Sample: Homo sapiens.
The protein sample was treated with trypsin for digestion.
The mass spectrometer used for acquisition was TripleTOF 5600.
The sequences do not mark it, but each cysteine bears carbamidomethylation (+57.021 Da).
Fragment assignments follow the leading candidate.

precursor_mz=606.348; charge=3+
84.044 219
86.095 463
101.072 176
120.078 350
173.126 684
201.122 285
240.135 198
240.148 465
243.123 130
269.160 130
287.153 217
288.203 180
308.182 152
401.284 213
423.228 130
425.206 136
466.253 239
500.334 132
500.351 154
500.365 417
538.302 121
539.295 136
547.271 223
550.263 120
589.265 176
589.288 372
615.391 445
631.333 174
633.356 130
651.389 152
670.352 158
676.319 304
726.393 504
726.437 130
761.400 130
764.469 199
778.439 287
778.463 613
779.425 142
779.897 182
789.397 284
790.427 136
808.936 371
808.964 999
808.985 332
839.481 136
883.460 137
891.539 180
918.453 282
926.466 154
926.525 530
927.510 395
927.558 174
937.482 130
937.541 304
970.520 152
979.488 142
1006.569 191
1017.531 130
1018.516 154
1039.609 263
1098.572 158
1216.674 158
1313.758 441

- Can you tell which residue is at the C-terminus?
  It is arginine (R).

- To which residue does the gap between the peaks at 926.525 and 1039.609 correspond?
  The match is leucine or isoleucine (L/I): gap 113.084, residue mass 113.084.

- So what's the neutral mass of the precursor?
  1816.022 Da, found by subtracting 1.00728 from the m/z and multiplying the difference by 3.

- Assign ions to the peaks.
  288.203: y2 +IR | 401.284: y3 +L | 500.351: y4 +V | 615.391: y5 +D | 778.439: y6 +Y | 891.539: y7 +I | 1006.569: y8 +D | 1216.674: y10 +PL | 1313.758: y11 +P | 808.964: y13^2 +FR | 201.122: b2 +TV | 926.525: b8 | 1039.609: b9 +I | 726.437: y12-18^2 | 173.126: a2 | 423.228: internal PPLD | 86.095: imm. L/I | 120.078: imm. F

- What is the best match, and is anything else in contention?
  {"TVFRPPLDIYDVLIR": "confident"}

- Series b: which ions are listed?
  b2, b8 and b9.

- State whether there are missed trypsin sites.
  No missed cleavages.

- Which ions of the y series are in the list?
  y2, y3, y4, y5, y6, y7, y8, y10, y11 and y13.

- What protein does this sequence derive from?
  Nucleolar protein 6 (NOL6, Q9H6R4), residues 999 to 1013.